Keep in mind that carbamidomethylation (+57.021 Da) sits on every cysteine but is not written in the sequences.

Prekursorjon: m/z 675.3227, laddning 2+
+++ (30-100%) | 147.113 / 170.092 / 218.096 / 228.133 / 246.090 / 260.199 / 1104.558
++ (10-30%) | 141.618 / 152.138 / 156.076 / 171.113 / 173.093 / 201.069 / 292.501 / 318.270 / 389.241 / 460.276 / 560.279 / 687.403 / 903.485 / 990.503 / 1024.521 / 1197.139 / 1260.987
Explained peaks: 147.113 = y(1), 260.199 = y(2), 389.241 = y(3), 460.276 = y(4), 687.403 = y(6), 903.485 = y(8), 990.503 = y(9), 1104.558 = y(10), 246.090 = b(2), 218.096 = a(2), 228.133 = int NL
Interpretation: NMNSSENLAELK
Assignment confidence: confident
Mods: none | Molecular formula: C54H92N16O22S | Calculated monoisotopic mass: 1348.6293 Da | Precursor mass error: +1.2 ppm | Matched intensity: 53% | Bond coverage: 8 of 11 | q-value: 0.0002 | Stretches of unproven order: N1-M2, S5-E6, N7-L8

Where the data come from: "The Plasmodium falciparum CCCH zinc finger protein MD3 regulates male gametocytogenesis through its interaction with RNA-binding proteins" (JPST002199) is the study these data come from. Experimental condition: organism: Plasmodium falciparum. Enzymatic digestion was performed using trypsin. The fragmentation method was HCD.